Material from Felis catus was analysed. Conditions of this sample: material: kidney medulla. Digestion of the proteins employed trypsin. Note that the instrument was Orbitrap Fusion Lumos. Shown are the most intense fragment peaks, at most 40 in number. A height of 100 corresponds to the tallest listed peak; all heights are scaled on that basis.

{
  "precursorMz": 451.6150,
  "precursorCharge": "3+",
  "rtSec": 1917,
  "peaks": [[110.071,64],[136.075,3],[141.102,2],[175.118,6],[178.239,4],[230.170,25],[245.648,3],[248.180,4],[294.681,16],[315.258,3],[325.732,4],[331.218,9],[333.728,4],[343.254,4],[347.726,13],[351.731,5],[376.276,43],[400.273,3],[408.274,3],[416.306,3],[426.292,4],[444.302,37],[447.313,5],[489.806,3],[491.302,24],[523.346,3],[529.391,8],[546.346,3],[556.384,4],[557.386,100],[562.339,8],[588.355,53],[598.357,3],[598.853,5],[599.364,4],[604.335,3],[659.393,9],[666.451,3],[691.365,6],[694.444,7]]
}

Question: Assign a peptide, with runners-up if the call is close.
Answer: [TMT6plex]-TLLHAPDK[TMT6plex], 99%

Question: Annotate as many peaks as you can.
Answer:
110.071,Imm-H
230.170,whole tag
294.681,y3^2
331.218,b1
347.726,b4^2
376.276,y1
416.306,a2
426.292,b2-H2O
444.302,b2
491.302,y2
529.391,a3
557.386,b3
588.355,y3
659.393,y4
666.451,a4
694.444,b4

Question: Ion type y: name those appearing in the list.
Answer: y1, y2, y3 and y4.